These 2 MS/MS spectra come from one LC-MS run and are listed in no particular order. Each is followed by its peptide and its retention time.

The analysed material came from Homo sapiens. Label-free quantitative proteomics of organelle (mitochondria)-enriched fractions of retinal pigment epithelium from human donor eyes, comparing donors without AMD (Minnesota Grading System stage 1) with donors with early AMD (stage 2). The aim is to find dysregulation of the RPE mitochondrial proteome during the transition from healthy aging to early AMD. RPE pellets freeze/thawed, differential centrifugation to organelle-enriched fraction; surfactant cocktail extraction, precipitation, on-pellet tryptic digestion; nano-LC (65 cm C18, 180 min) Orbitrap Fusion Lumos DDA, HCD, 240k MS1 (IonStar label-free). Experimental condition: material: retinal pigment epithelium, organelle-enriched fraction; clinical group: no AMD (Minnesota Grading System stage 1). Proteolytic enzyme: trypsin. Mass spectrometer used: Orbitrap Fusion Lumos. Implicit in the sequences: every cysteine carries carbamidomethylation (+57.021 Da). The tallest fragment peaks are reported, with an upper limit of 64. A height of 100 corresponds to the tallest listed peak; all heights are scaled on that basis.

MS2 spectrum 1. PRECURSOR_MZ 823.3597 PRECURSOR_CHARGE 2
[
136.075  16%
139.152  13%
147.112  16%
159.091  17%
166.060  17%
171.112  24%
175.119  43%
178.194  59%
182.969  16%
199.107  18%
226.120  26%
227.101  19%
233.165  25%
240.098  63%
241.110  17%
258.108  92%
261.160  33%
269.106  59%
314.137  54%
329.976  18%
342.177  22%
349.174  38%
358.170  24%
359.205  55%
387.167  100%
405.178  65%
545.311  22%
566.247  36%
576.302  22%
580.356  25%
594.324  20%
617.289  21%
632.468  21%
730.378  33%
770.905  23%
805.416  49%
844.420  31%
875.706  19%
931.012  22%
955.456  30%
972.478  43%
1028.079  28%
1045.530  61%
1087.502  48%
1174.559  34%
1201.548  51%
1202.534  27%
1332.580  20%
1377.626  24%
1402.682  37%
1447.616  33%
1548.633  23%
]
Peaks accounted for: 175.119 is y1 +R | 359.205 is y3 +PS | 617.289 is y5 +EE | 730.378 is y6 +L | 844.420 is y7 +N | 972.478 is y8 +Q | 1087.502 is y9 +D | 1201.548 is y10 +N | 1332.580 is y11 +M | 1447.616 is y12 +D | 199.107 is b2 +PT | 314.137 is b3 +D | 342.177 is y3-NH3 | 955.456 is y8-NH3 | 171.112 is a2
Likeliest peptide: PTDMNDQNLEEPSR, 0.99
Eluted at 53.1 min

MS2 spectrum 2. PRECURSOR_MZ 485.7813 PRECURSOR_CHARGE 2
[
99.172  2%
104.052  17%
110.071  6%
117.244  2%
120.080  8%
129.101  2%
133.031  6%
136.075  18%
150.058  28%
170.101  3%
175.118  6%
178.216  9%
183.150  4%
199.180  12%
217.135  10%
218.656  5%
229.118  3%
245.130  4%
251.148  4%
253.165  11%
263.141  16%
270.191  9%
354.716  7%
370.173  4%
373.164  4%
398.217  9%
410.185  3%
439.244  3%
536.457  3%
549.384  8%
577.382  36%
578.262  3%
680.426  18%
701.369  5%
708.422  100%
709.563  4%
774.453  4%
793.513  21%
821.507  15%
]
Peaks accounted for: 150.058 is y1 +M | 263.141 is y2 +I | 701.369 is y6 | 270.191 is b2 +LR | 577.382 is b5 +PPI | 708.422 is b6 +M | 354.716 is b6^2+ | 821.507 is b7 +I | 245.130 is y2-H2O | 253.165 is b2-NH3 | 549.384 is a5 | 680.426 is a6 | 793.513 is a7 | 104.052 is immonium M
Likeliest peptide: LRPPIMIM, 0.95
Eluted at 102.7 min